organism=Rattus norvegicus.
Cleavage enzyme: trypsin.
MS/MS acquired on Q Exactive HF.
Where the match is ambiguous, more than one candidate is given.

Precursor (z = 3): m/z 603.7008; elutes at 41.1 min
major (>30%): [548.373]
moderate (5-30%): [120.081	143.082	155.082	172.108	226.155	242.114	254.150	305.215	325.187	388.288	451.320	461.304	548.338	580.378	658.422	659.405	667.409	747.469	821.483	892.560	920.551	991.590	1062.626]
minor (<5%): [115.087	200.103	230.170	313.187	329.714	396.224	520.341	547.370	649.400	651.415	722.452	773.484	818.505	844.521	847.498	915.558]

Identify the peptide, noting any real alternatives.
  FK[+304.2071]SPGVAAAQPK[+304.2071] 0.99

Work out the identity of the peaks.
115.09 (internal AA-CO), 120.08 (imm F), 143.08 (internal AA), 155.08 (internal PG), 172.11 (internal AQ-CO), 200.10 (internal AQ), 242.11 (internal SPG), 254.15 (internal PGV), 305.22 (whole tag), 313.19 (internal VAAA), 325.19 (internal PGVA), 396.22 (internal PGVAA), 451.32 (y1), 520.34 (internal K[+304.2071]S), 548.37 (y2), 580.38 (b2), 649.40 (b3-H2O), 658.42 (y3-H2O), 659.41 (y3-NH3), 667.41 (b3), 747.47 (y4), 818.51 (y5), 821.48 (b5), 892.56 (a6), 920.55 (b6), 991.59 (b7), 1062.63 (b8)

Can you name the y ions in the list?
y1, y2, y4 and y5.

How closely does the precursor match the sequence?
From the calculated m/z, 603.7008, an error of 0.0 ppm follows.